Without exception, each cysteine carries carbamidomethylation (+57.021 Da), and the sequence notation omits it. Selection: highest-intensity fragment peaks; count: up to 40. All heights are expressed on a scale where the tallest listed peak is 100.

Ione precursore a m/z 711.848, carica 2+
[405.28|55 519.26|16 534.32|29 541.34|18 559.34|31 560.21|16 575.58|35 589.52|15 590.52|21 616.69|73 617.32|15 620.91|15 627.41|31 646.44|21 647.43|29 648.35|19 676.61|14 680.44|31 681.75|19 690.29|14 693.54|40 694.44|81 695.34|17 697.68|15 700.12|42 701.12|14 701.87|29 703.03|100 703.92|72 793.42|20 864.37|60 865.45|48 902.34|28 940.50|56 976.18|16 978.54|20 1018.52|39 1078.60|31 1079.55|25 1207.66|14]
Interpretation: TNETLAM[Oxidation]QITER
Posterior probability: 0.99
Theoretical neutral mass: 1421.6820 Da
Intensity explained: 32%
Backbone bonds with an ion: 6 of 11
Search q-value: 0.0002
Species: Ceratopteris richardii
Measured neutral mass: 1421.681 Da
Matched peaks:
precursor-H2O++	703.03
y7+	864.37
y3+	405.28
b9+	1018.52
y9+	1078.60
b5+	559.34
y9+ M+1	1079.55
y5+	646.44
y6+	793.42
b5-H2O+	541.34
y10+	1207.66

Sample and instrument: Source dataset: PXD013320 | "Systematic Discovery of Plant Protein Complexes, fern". Biological source: Ceratopteris richardii. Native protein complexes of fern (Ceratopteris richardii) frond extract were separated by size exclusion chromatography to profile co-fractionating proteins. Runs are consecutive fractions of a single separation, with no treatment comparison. The sample: run type: fraction series; material: frond extract; extract: native extract, size exclusion chromatography. Protein cleavage by trypsin. The experiment used Orbitrap Fusion as its mass spectrometer. The fragment scans are low resolution (about ±0.5 m/z).